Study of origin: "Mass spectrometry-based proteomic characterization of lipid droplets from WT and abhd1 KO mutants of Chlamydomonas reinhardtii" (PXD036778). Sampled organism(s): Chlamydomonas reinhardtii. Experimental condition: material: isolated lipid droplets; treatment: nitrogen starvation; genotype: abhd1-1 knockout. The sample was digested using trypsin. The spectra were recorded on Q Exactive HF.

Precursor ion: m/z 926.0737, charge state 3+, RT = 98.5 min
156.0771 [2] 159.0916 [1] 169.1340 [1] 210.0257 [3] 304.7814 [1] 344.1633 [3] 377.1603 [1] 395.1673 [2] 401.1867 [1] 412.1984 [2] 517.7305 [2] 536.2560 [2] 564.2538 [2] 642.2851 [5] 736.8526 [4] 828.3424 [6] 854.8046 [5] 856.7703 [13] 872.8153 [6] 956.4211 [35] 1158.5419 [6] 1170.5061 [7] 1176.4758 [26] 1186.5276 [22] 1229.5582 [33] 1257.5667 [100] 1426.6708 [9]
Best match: WDENWREVAAPVM[Oxidation]GYGAGETEQQH
Assignment confidence: good
Modifications: oxidation on M13; Elemental formula: C120H170N34O41S; Monoisotopic mass: 2775.1983 Da; Cleavages seen: 8 of 23; Protein's organism: Chlamydomonas reinhardtii; Neutral mass: 2775.199 Da
Fragment annotation:
156.0771 [2] [y1] 159.0916 [1] [immonium W] 169.1340 [1] [n/a] 210.0257 [3] [n/a] 304.7814 [1] [n/a] 344.1633 [3] [PVM[Oxidation] internal] 377.1603 [1] [y6-H2O++] 395.1673 [2] [y3-NH3] 401.1867 [1] [PVM[Oxidation]G internal] 412.1984 [2] [y3] 517.7305 [2] [n/a] 536.2560 [2] [n/a] 564.2538 [2] [PVM[Oxidation]GY internal] 642.2851 [5] [y5] 736.8526 [4] [n/a] 828.3424 [6] [y7] 854.8046 [5] [n/a] 856.7703 [13] [n/a] 872.8153 [6] [n/a] 956.4211 [35] [y9] 1158.5419 [6] [a9] 1170.5061 [7] [n/a] 1176.4758 [26] [y11] 1186.5276 [22] [b9] 1229.5582 [33] [y22-NH3++] 1257.5667 [100] [b10] 1426.6708 [9] [n/a]